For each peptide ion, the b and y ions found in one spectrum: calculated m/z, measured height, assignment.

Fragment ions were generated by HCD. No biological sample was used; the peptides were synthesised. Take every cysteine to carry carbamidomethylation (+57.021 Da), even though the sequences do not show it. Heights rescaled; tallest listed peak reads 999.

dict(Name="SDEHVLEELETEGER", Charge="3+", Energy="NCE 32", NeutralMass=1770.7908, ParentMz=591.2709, mz=np.array([175.119, 203.066, 296.140, 304.162, 361.183, 405.685, 469.168, 470.206, 490.226, 526.748, 568.236, 591.273, 681.320, 720.316, 810.363, 833.400, 939.405, 962.443, 1052.490, 1181.532]), h=np.array([130, 20, 50, 30, 430, 40, 200, 50, 290, 20, 350, 999, 220, 549, 260, 110, 519, 30, 100, 30]), ann=["y1", "b2", "y5^2", "y2", "y3", "b7^2", "b4", "b8^2", "y4", "b9^2", "b5", "y5", "b6", "y6", "b7", "y7", "b8", "y8", "b9", "b10"])

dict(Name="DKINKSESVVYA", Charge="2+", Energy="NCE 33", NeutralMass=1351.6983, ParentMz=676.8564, mz=np.array([244.129, 253.118, 352.187, 357.213, 408.217, 451.733, 471.256, 501.267, 550.801, 599.351, 686.383, 815.426, 902.458, 996.500, 1001.526, 1100.595]), h=np.array([170, 999, 40, 100, 20, 40, 70, 130, 40, 70, 20, 30, 40, 10, 170, 150]), ann=["b2", "y2", "y3", "b3", "b7^2", "b8^2", "b4", "b9^2", "b10^2", "b5", "b6", "b7", "b8", "y9", "b9", "b10"])

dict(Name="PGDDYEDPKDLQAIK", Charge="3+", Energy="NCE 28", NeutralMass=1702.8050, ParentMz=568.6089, mz=np.array([147.113, 155.081, 260.197, 270.108, 331.234, 385.135, 408.253, 456.779, 514.293, 548.199, 572.377, 660.346, 677.241, 687.404, 717.859, 722.815, 775.373, 792.268, 803.883, 815.499, 912.551]), h=np.array([60, 20, 20, 30, 10, 80, 20, 999, 10, 30, 20, 40, 40, 110, 30, 20, 50, 400, 180, 50, 30]), ann=["y1", "b2", "y2", "b3", "y3", "b4", "y7^2", "y8^2", "y9^2", "b5", "y5", "y11^2", "b6", "y6", "y12^2", "b13^2", "y13^2", "b7", "y14^2", "y7", "y8"])

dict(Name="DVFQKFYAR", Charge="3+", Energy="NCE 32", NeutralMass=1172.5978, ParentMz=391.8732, mz=np.array([175.119, 215.103, 246.156, 342.695, 406.724, 409.219, 480.259, 556.288, 684.383, 812.441]), h=np.array([380, 100, 230, 70, 20, 470, 70, 999, 879, 120]), ann=["y1", "b2", "y2", "y5^2", "y6^2", "y3", "y7^2", "y4", "y5", "y6"])

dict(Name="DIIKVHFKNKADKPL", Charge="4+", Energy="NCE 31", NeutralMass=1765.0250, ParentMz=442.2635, mz=np.array([132.102, 229.118, 229.155, 272.160, 336.208, 342.202, 353.716, 354.210, 357.250, 393.229, 399.896, 408.580, 427.250, 432.259, 432.919, 457.277, 472.277, 475.617, 513.312, 530.811, 543.314, 545.651, 551.007, 569.366, 599.341, 647.885, 648.875, 671.409, 705.399, 706.425, 712.922, 769.464, 785.452, 913.547, 1060.615]), h=np.array([10, 150, 450, 10, 20, 10, 20, 30, 70, 60, 40, 10, 10, 30, 50, 50, 70, 330, 999, 110, 100, 20, 30, 20, 230, 20, 320, 30, 20, 20, 160, 20, 30, 20, 20]), ann=["y1", "b2", "y2", "y5^2", "y6^2", "b3", "b6^2", "y9^3", "y3", "y7^2", "y10^3", "b10^3", "b7^2", "b11^3", "y11^3", "y8^2", "y4", "y12^3", "y13^3", "y9^2", "y5", "b14^3", "y14^3", "b5", "y10^2", "b11^2", "y11^2", "y6", "b12^2", "b6", "y12^2", "y13^2", "y7", "y8", "y9"])

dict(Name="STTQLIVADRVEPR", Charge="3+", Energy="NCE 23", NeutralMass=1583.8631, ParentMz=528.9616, mz=np.array([189.087, 272.172, 290.135, 328.696, 386.209, 418.193, 421.728, 471.262, 500.283, 527.804, 531.277, 584.346, 644.361, 648.375, 698.899, 749.423]), h=np.array([420, 240, 20, 50, 30, 60, 120, 360, 60, 809, 80, 809, 20, 500, 999, 30]), ann=["b2", "y2", "b3", "y5^2", "y6^2", "b4", "y7^2", "y8^2", "y4", "y9^2", "b5", "y10^2", "b6", "y11^2", "y12^2", "y13^2"])

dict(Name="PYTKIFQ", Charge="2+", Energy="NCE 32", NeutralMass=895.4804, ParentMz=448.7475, mz=np.array([147.076, 261.123, 294.145, 362.171, 407.229, 535.324, 603.350, 636.372, 750.419, 799.435]), h=np.array([999, 250, 509, 150, 70, 160, 100, 500, 70, 370]), ann=["y1", "b2", "y2", "b3", "y3", "y4", "b5", "y5", "b6", "y6"])

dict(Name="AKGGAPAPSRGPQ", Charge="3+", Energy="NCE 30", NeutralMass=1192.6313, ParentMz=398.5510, mz=np.array([147.076, 200.139, 241.640, 244.129, 272.646, 277.158, 301.151, 314.182, 321.172, 325.685, 356.690, 385.219, 457.252, 475.762, 482.272, 544.284, 553.309, 561.804, 641.337, 712.374]), h=np.array([200, 80, 80, 100, 90, 70, 70, 120, 529, 60, 290, 120, 100, 250, 440, 999, 170, 30, 849, 220]), ann=["y1", "b2", "b6^2", "y2", "y5^2", "b7^2", "y3", "b4", "y6^2", "b8^2", "y7^2", "b5", "y4", "b11^2", "b6", "y5", "b7", "y12^2", "y6", "y7"])

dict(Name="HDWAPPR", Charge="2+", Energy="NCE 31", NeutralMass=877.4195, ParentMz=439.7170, mz=np.array([175.119, 253.093, 272.172, 369.224, 439.172, 440.262, 510.210, 626.341, 741.368]), h=np.array([250, 779, 80, 320, 80, 659, 90, 999, 799]), ann=["y1", "b2", "y2", "y3", "b3", "y4", "b4", "y5", "y6"])

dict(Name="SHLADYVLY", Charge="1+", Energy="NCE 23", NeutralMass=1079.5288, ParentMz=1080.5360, mz=np.array([225.098, 338.182, 409.219, 524.246, 687.310, 743.361, 786.378, 856.445, 899.462]), h=np.array([30, 80, 90, 150, 380, 10, 999, 40, 859]), ann=["b2", "b3", "b4", "b5", "b6", "y6", "b7", "y7", "b8"])

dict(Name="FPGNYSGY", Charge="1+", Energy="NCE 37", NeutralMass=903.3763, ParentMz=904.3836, mz=np.array([182.081, 239.103, 245.128, 302.150, 326.135, 416.193, 489.198, 579.256, 660.262, 666.288, 757.315]), h=np.array([478, 295, 816, 689, 239, 999, 155, 169, 56, 28, 281]), ann=["y1", "y2", "b2", "b3", "y3", "b4", "y4", "b5", "y6", "b6", "y7"])